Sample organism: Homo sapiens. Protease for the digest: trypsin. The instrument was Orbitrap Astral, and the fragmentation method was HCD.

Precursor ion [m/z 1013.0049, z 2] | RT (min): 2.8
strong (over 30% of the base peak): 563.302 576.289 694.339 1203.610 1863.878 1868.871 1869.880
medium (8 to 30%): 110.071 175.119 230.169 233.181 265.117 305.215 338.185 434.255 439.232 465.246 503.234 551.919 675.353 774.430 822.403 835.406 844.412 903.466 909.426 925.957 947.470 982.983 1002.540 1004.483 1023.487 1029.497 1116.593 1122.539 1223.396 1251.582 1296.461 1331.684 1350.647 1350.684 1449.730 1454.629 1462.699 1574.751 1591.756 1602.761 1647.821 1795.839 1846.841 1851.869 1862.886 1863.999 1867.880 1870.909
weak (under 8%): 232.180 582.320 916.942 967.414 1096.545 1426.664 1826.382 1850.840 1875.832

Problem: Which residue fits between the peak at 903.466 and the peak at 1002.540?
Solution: The separation is 99.074, consistent with valine (V) at residue mass 99.068.

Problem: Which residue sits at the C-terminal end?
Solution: Residue: arginine (R).

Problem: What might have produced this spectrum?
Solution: (+304.21)-EEMQSNVEVVHTYR
Est. probability: 99%

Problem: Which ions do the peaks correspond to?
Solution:
175.119: y1
338.185: y2
439.232: y3
576.289: y4
675.353: y5
774.430: y6
903.466: y7
1002.540: y8
1116.593: y9
1203.610: y10
1331.684: y11
1462.699: y12
1591.756: y13
434.255: b1
563.302: b2
694.339: b3
822.403: b4
909.426: b5
1023.487: b6
1122.539: b7
1251.582: b8
1350.647: b9
1449.730: b10
844.412: b12^2
925.957: b13^2
1574.751: y13-NH3
835.406: b12-H2O^2
916.942: b13-H2O^2
1004.483: parent-NH3^2
265.117: TY internal
465.246: EVVH internal
110.071: immonium H
305.215: cleaved tag

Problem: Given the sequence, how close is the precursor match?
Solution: By calculation the m/z is 1013.0052, which means an error of -0.3 ppm.

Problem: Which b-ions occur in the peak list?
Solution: b1, b2, b3, b4, b5, b6, b7, b8, b9, b10, b12 and b13.